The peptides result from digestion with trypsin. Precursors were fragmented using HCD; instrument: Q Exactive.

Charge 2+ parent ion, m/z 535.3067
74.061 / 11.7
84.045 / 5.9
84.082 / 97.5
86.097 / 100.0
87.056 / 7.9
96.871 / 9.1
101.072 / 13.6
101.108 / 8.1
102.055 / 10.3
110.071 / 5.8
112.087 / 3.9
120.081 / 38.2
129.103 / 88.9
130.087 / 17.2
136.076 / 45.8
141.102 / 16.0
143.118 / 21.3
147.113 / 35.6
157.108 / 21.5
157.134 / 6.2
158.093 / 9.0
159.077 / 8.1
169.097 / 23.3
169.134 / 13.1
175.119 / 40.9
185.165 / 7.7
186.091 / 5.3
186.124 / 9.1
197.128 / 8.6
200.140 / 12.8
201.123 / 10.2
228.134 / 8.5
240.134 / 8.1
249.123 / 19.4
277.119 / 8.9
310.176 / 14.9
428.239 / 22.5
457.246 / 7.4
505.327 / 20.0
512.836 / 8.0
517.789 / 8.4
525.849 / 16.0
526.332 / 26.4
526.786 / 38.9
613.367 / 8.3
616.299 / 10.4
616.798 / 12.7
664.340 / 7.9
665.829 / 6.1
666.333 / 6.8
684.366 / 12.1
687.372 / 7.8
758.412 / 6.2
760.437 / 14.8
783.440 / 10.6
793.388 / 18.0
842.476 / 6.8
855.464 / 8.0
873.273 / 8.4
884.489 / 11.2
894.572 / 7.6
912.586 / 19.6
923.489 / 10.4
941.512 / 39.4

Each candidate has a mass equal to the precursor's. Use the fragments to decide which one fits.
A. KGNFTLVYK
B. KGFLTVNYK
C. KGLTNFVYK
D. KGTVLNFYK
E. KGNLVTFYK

The answer is KGTVLNFYK, option D.

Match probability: 99%
Identified fragments:
74.06: imm(T)
84.08: imm(K-NH3)
86.10: imm(L/I)
87.06: imm(N)
101.11: a1
120.08: imm(F)
129.10: y1-H2O
130.09: y1-NH3
136.08: imm(Y)
147.11: y1
169.10: b2-NH3
186.12: b2
310.18: y2
457.25: y3
526.79: precursor-NH3 2+
613.37: b6
684.37: y5
760.44: b7
783.44: y6
884.49: y7
923.49: b8
941.51: y8